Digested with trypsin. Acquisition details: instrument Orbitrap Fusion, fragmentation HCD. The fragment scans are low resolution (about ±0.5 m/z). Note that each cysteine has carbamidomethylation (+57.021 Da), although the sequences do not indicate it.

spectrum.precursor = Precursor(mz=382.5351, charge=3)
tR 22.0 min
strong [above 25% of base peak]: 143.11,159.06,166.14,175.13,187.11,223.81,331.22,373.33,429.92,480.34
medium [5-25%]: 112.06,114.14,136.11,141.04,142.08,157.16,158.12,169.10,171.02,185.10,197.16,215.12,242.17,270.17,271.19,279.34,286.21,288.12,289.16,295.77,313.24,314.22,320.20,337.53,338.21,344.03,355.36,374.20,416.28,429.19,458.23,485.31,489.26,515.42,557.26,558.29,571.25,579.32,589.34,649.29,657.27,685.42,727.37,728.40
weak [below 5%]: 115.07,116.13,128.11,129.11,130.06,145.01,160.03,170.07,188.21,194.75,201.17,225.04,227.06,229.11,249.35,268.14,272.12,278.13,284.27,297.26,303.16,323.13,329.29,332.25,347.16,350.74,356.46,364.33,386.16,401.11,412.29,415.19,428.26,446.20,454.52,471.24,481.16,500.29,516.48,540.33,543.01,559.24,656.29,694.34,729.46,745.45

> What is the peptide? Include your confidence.
DATIAVEDRR, almost certain, 99%

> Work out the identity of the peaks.
b2 187.11 | y6^2+ 373.33 | a2 159.06 | y1 175.13 | y2^2+ 166.14 | y7^2+ 429.92 | y3^2+ 223.81 | y8^2+ 480.34 | y2 331.22 | y4-17 558.29 | b6^2+ 286.21 | b3 288.12 | b2-18 169.10 | y2-17 314.22 | b3-18 270.17 | y2-18 313.24 | b6 571.25 | y6 745.45 | y3 446.20 | b4 401.11 | y4-17 isotope 559.24

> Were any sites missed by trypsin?
The count is 1, after R9.

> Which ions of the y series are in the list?
y1, y2, y3, y6, y7 and y8.

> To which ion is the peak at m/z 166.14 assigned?
m/z 166.14 is assigned as y2^2+, that is, the last 2 residues (RR), charge 2+.